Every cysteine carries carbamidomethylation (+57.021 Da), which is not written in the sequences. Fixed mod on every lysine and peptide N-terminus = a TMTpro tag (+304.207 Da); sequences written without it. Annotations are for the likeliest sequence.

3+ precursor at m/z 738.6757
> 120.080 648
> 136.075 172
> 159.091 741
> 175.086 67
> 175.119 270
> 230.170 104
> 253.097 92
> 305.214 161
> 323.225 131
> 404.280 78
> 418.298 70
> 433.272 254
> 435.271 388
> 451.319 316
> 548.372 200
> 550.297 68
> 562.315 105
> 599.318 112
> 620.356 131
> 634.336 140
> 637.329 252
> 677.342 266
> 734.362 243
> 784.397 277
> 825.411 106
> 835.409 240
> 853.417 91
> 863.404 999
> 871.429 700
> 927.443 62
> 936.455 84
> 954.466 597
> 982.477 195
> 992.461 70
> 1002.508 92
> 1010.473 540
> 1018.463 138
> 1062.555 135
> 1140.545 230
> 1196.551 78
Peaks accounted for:
y1 +R 175.119
y3 +FL 435.271
y4 +D 550.297
y5 +S 637.329
y6 +F 784.397
y7 +S 871.429
y8 +M[Oxidation] 1018.463
b1 +Q 433.272
b2 +E 562.315
b3 +D 677.342
b4 +G 734.362
b5 +E 863.404
b6 +F 1010.473
b7 +W 1196.551
y7-18 853.417
y8-64 954.466
y9-64 1140.545
b6-18 992.461
a5 835.409
a6 982.477
imm F 120.080
imm W 159.091
tag ion 305.214
Rank 1: QEDGEFWM[Oxidation]SFSDFLR, 99%
Molecular formula: C94[13C]7H141N21[15N]2O31S; Theoretical neutral mass: 2213.0060 Da; Backbone bonds with an ion: 13 of 14; Order taken from the database: F13-L14

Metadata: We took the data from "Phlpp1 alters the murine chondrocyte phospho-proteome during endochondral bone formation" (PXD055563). The sample comes from Mus musculus. Recorded for this sample: material: chondrocytes; extract: total protein (unenriched); fraction: 03. Protein digestion was performed with trypsin. MS/MS acquired on Orbitrap Fusion Lumos.